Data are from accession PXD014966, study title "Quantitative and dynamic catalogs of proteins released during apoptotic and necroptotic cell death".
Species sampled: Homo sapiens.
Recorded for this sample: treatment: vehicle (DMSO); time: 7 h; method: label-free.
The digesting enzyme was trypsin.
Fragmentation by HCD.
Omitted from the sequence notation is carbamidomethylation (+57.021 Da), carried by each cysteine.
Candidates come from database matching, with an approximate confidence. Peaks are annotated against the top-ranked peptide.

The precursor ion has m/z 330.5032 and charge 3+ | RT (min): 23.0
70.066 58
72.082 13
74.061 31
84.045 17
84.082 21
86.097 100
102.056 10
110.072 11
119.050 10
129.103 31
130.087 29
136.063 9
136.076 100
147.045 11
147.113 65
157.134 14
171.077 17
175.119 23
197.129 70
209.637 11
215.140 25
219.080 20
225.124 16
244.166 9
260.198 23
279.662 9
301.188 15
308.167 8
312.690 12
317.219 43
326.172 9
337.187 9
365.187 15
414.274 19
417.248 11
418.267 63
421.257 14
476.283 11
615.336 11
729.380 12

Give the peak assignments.
immonium P = 70.066, immonium V = 72.082, immonium H = 110.072, immonium Y = 136.076, y1 = 175.119, y4++ = 279.662, y5++ = 308.167, y3 = 421.257, y5 = 615.336, y6 = 729.380

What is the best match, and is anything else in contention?
YPNGHFVR
Confidence: 99%

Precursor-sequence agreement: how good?
The error is -0.1 ppm relative to the theoretical m/z of 330.5032.